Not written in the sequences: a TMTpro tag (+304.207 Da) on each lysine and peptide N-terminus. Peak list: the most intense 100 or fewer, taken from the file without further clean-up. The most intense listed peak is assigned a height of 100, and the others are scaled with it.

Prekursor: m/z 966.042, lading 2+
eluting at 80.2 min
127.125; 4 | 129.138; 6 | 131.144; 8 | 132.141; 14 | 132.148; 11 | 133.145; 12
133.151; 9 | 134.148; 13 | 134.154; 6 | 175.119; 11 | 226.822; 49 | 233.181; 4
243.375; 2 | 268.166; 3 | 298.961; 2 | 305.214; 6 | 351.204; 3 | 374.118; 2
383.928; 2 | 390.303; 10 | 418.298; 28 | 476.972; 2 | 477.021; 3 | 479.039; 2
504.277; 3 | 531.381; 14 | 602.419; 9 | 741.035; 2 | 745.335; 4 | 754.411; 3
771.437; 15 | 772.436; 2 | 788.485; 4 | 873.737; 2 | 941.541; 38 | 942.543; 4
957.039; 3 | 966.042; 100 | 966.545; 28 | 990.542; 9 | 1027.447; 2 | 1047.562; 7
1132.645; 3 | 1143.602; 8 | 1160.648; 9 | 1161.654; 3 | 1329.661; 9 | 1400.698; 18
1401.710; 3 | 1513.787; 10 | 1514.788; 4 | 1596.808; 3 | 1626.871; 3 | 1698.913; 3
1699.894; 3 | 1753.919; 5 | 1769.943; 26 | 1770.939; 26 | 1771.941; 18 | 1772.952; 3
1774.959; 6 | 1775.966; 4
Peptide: LIAGESDGLPGITIDR [confident, 99%]
Modifications: only the fixed ones
Molecular formula: C78[13C]7H144N20[15N]2O28
Cleavages seen: 9 of 15
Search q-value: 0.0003
Measured neutral mass: 1930.069 Da
Residues the ladder does not order: G4-E5, S6-D7, P10-I12, T13-D15
Marked peaks: 127.125 reporter; 129.138 reporter; 131.144 reporter; 132.141 reporter; 132.148 reporter; 133.145 reporter; 133.151 reporter; 134.148 reporter; 134.154 reporter; 175.119 y1; 268.166 internal GLP; 305.214 tag ion; 390.303 a1; 418.298 b1; 504.277 y4; 531.381 b2; 602.419 b3; 754.411 y7-NH3; 771.437 y7; 772.436 y7+i; 788.485 b5; 941.541 y9; 942.543 y9+i; 957.039 p-H2O(2+); 966.042 p(2+); 966.545 p(2+)+i; 990.542 b7; 1047.562 b8; 1132.645 a9; 1143.602 y11; 1160.648 b9; 1161.654 b9+i; 1329.661 y13; 1400.698 y14; 1401.710 y14+i; 1513.787 y15; 1514.788 y15+i

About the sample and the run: Protease for the digest: trypsin. The mass spectrometer used for acquisition was Orbitrap Fusion Lumos.